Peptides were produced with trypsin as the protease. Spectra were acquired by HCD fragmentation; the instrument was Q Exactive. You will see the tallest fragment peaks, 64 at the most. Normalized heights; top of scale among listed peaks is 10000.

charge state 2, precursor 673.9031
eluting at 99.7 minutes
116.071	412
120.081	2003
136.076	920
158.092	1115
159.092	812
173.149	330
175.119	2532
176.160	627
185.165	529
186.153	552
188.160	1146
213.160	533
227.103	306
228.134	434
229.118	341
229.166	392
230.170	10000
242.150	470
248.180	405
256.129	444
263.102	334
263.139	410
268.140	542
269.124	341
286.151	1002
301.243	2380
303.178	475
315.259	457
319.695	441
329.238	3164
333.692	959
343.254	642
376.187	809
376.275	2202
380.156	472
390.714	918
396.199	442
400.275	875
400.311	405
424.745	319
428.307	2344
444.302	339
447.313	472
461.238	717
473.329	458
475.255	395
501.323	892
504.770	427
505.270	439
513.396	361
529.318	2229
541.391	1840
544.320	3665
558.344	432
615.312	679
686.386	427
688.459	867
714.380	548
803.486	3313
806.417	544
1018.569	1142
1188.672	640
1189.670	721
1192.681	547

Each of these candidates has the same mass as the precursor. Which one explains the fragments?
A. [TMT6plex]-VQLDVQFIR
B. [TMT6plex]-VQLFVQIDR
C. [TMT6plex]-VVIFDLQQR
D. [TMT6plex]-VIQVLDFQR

Answer: C ([TMT6plex]-VVIFDLQQR). Matched b and y ions by option: 3 for A, 3 for B, 10 for C and 4 for D.

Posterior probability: 0.99
Annotated peaks: imm. F 120.081, y1-NH3 158.092, y1 175.119, VI-CO internal 185.165, VI internal 213.160, DL internal 229.118, whole tag 230.170, LQ internal 242.150, FD internal 263.102, y2-NH3 286.151, a1 301.243, y2 303.178, b1 329.238, IFD internal 376.187, a2 400.311, b2 428.307, VIFD internal 475.255, a3 513.396, b3 541.391, y4 544.320, b4 688.459, b5 803.486, y6 806.417, y8 1018.569